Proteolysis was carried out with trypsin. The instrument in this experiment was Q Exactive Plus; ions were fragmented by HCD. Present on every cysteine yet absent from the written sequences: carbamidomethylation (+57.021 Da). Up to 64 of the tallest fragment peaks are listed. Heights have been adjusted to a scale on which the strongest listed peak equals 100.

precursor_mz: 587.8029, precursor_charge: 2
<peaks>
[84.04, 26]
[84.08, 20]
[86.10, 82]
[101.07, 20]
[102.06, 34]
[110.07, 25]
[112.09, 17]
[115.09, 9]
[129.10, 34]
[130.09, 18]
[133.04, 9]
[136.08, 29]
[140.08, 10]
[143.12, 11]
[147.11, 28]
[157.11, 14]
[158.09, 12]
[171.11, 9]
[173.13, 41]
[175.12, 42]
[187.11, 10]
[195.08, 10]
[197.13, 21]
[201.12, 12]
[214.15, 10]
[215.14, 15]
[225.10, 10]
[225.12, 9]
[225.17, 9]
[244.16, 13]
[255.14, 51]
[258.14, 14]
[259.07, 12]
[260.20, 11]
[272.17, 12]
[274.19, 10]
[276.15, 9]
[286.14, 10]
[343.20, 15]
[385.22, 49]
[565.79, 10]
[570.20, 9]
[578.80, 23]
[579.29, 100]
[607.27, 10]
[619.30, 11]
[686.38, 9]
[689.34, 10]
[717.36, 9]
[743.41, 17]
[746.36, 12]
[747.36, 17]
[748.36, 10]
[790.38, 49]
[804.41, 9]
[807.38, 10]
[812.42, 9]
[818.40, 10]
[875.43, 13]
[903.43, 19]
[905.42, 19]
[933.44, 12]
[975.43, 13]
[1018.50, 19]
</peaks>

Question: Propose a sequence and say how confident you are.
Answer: RLDTSLGCPR 99%

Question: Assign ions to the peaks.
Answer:
* 86.10 = imm(L/I)
* 112.09 = imm(R-NH3)
* 133.04 = imm(C(cam))
* 143.12 = int(LG-CO)
* 157.11 = y1-H2O
* 158.09 = y1-NH3
* 171.11 = int(LG)
* 173.13 = int(SL-CO)
* 175.12 = y1
* 201.12 = int(SL)
* 255.14 = y2-NH3
* 258.14 = int(SLG)
* 272.17 = y2
* 385.22 = b3
* 578.80 = precursor-H2O++
* 579.29 = precursor-NH3++
* 686.38 = b6
* 689.34 = y6
* 743.41 = b7
* 790.38 = y7
* 875.43 = a8
* 903.43 = b8
* 905.42 = y8
* 1018.50 = y9

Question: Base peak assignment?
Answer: At m/z 579.29 the ion is precursor-NH3++, which denotes the whole peptide after loss of ammonia.

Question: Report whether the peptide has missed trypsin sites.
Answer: Yes; the enzyme missed 1, after R1.